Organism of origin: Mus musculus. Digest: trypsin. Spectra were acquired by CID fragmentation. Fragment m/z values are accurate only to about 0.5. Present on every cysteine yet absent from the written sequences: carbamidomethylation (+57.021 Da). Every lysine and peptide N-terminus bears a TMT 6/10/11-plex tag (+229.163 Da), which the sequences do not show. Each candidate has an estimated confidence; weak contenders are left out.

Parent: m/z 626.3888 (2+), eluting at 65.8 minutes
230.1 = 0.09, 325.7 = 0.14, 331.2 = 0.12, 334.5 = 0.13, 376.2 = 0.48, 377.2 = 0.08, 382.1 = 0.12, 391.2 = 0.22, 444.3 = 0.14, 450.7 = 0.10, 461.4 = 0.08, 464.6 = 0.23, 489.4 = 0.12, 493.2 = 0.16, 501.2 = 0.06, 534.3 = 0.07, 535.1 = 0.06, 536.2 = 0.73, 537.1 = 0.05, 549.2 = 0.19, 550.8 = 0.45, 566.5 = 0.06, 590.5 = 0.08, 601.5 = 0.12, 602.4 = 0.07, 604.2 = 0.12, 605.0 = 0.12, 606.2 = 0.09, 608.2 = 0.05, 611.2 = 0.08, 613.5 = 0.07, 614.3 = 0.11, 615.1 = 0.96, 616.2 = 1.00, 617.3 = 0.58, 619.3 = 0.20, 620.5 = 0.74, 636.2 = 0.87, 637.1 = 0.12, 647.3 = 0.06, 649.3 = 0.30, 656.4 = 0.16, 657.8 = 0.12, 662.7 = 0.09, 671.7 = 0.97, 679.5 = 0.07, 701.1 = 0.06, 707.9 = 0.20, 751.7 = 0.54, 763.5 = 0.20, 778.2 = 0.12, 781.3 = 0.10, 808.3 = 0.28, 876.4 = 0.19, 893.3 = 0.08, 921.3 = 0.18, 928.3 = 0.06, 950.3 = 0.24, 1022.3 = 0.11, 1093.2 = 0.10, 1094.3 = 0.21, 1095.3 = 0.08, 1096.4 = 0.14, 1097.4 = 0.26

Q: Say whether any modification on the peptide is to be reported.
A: No, none to report.

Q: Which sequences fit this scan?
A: TLGDFIK (firm)

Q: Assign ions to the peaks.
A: y1 +K (376.2) | y2 +I (489.4) | y3 +F (636.2) | y5 +GD (808.3) | y6 +L (921.3) | y6^2 (461.4) | b1 +T (331.2) | b2 +L (444.3) | b3 +G (501.2) | b4 +D (616.2) | b5 +F (763.5) | b6 +I (876.4) | y3-NH3 (619.3) | y1 M+1 (377.2) | y3 M+1 (637.1)

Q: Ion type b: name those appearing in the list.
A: b1, b2, b3, b4, b5 and b6.